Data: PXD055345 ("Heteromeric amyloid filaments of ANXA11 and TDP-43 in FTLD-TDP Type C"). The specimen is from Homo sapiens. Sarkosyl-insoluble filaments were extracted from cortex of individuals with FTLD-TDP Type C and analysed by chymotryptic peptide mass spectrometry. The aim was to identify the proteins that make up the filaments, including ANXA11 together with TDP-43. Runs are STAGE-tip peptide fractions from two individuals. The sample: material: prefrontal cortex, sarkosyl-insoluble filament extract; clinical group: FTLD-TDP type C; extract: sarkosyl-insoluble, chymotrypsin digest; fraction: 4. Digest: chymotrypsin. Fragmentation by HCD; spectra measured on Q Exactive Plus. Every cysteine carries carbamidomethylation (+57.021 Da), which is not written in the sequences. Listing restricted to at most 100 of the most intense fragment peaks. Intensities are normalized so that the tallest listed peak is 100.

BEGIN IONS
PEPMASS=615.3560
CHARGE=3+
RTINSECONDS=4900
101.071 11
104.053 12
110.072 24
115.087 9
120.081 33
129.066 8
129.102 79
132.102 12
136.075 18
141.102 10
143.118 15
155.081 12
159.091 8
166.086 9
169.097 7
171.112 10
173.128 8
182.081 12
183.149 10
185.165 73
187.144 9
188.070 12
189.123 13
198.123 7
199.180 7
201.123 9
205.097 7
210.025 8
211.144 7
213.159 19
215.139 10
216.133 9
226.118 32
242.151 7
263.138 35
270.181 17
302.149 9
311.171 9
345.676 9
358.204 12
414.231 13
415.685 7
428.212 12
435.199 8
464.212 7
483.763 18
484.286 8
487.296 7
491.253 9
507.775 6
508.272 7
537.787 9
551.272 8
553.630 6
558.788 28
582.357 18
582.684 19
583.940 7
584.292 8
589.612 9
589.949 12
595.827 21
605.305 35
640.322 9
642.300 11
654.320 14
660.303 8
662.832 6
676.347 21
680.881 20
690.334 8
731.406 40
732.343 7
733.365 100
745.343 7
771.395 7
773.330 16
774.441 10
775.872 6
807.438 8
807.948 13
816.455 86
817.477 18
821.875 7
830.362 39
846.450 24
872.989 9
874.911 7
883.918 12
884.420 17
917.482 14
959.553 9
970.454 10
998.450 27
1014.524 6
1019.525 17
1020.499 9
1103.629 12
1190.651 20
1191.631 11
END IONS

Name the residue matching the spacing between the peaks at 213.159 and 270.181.
Difference 57.022, in line with glycine (G) (residue mass 57.021).

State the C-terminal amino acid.
Residue: leucine or isoleucine (L/I).

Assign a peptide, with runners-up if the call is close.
{"VIGLTGISGSGKSSIAQRL": 0.99}

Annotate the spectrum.
101.071 = imm. Q, 132.102 = y1, 185.165 = a2, 213.159 = b2, 270.181 = b3, 487.296 = y4, 595.827 = y12^2, 680.881 = y14^2, 731.406 = y15^2, 774.441 = y7, 807.438 = y17-H2O^2, 807.948 = y17-NH3^2, 816.455 = y17^2, 872.989 = y18^2, 959.553 = y9, 1103.629 = y11, 1190.651 = y12